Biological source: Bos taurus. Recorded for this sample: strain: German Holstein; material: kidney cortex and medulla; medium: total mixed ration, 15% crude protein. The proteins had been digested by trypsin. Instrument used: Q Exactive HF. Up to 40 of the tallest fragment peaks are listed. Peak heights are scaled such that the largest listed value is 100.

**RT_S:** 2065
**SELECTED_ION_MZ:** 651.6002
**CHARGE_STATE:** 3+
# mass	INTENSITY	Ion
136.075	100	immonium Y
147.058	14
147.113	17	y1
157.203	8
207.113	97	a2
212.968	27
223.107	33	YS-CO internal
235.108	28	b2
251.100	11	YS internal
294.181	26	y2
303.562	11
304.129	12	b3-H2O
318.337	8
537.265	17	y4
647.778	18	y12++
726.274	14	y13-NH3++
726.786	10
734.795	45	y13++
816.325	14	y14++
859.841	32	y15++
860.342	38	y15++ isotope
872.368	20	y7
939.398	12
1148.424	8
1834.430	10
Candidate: AYSYC(+71.04)GGGNHGYDNEFK 0.99
PTMs: propionamide on C5; Elemental formula: C85H113N23O29S; Matched intensity: 83%; Backbone bonds with an ion: 8 of 16; Order taken from the database: A1-Y2, G6-H10, G11-D13, N14-E15